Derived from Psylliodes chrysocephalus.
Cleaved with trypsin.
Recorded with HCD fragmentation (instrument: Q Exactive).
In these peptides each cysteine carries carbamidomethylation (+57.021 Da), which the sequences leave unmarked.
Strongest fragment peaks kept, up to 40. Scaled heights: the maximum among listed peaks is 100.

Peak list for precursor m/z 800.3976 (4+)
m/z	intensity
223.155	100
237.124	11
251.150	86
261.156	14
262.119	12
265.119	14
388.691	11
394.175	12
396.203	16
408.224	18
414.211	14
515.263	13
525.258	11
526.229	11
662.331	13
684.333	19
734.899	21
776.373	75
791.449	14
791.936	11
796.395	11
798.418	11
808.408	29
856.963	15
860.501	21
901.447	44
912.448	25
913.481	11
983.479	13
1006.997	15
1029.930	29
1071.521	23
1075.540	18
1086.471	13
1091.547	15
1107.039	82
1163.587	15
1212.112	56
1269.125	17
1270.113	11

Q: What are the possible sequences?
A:
1. HIYTFNPIAEFIRPEYTGHLDFEFNK (99%)

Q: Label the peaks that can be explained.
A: 223.155 a2, 237.124 internal YT-CO, 251.150 b2, 261.156 y2, 262.119 internal FN, 265.119 internal YT, 388.691 b6++, 396.203 b3-H2O, 408.224 y3, 414.211 b3, 515.263 b4, 525.258 y8++, 526.229 internal YTFN, 662.331 b5, 684.333 y5, 776.373 b6, 808.408 y20+++, 912.448 y7, 983.479 y24+++, 1006.997 y16++, 1071.521 y17++, 1075.540 b18++, 1107.039 y18++, 1163.587 y19++, 1212.112 y20++, 1269.125 y21++